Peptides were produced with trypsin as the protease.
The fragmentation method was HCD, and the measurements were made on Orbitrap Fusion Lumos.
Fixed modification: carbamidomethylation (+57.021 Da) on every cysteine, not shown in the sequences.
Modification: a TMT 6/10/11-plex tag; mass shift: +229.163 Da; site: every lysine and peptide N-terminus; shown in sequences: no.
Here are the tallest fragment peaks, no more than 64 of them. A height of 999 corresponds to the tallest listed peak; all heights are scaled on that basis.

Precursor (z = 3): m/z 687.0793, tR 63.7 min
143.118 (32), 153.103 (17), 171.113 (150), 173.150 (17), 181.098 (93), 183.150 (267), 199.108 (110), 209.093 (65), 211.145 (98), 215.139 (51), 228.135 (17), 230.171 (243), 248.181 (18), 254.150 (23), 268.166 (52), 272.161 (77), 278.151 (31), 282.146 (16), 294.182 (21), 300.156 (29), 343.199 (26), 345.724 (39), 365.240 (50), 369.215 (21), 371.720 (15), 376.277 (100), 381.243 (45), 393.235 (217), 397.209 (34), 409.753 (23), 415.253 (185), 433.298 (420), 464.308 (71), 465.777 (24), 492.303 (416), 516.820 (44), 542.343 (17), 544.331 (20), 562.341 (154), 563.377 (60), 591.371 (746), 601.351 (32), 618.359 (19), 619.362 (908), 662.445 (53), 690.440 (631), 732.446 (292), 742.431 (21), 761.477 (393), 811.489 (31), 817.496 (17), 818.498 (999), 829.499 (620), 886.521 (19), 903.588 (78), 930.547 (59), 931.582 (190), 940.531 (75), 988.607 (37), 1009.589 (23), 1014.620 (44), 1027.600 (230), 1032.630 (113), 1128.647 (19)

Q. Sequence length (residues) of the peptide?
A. Length: 16 residues.

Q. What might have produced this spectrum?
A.
* YVVVAGITPTPLGEGK - 99%

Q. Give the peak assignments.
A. 143.118 = int VA-CO | 171.113 = int VA | 181.098 = int TP-H2O | 183.150 = int PL-CO | 199.108 = int TP | 211.145 = int PL | 215.139 = int IT | 228.135 = int VAG | 230.171 = whole tag | 254.150 = int GIT-H2O | 268.166 = int PLG | 272.161 = int GIT | 282.146 = int TPT-H2O | 300.156 = int TPT | 343.199 = int AGIT | 365.240 = a1+ | 369.215 = int GITP | 376.277 = y1+ | 393.235 = b1+ | 397.209 = int TPTP | 415.253 = y6++ | 433.298 = y2+ | 464.308 = a2+ | 465.777 = y7++ | 492.303 = b2+ | 544.331 = y3-H2O+ | 562.341 = y3+ | 563.377 = a3+ | 591.371 = b3+ | 601.351 = y4-H2O+ | 619.362 = y4+ | 662.445 = a4+ | 690.440 = b4+ | 732.446 = y5+ | 761.477 = b5+ | 811.489 = y6-H2O+ | 818.498 = b6+ | 829.499 = y6+ | 903.588 = a7+ | 930.547 = y7+ | 931.582 = b7+ | 1009.589 = y8-H2O+ | 1014.620 = b8-H2O+ | 1027.600 = y8+ | 1032.630 = b8+ | 1128.647 = y9+